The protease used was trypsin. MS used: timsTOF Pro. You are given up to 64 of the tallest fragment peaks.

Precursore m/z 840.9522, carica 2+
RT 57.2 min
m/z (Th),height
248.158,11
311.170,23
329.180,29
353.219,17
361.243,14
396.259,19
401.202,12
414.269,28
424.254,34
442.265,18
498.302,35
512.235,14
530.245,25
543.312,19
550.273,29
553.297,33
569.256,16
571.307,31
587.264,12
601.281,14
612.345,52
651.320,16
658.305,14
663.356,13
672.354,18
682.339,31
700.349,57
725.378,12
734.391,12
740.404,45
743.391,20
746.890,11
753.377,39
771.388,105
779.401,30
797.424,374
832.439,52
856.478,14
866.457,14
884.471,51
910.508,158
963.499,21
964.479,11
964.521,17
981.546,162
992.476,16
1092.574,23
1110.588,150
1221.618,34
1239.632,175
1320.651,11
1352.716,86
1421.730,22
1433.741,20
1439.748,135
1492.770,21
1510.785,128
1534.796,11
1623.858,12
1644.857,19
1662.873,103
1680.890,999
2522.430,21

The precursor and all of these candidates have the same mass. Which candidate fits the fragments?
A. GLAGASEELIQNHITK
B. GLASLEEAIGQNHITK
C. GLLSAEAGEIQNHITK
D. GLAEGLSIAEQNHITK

The answer is GLASLEEAIGQNHITK, option B.

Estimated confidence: 99%
What each peak is: 248.158 = y2, 361.243 = y3, 498.302 = y4, 612.345 = y5, 740.404 = y6, 797.424 = y7, 910.508 = y8, 981.546 = y9, 1110.588 = y10, 1239.632 = y11, 1352.716 = y12, 1439.748 = y13, 1510.785 = y14, 1623.858 = y15, 329.180 = b4, 442.265 = b5, 571.307 = b6, 700.349 = b7, 771.388 = b8, 884.471 = b9, 1320.651 = b13, 1433.741 = b14, 1534.796 = b15, 964.521 = y9-NH3, 1092.574 = y10-H2O, 1221.618 = y11-H2O, 1421.730 = y13-H2O, 1492.770 = y14-H2O, 746.890 = y14-H2O++, 311.170 = b4-H2O, 424.254 = b5-H2O, 553.297 = b6-H2O, 682.339 = b7-H2O, 753.377 = b8-H2O, 866.457 = b9-H2O, 414.269 = a5, 543.312 = a6, 672.354 = a7, 743.391 = a8, 856.478 = a9, 832.439 = parent-NH3++, 1680.890 = parent, 401.202 = internal ASLE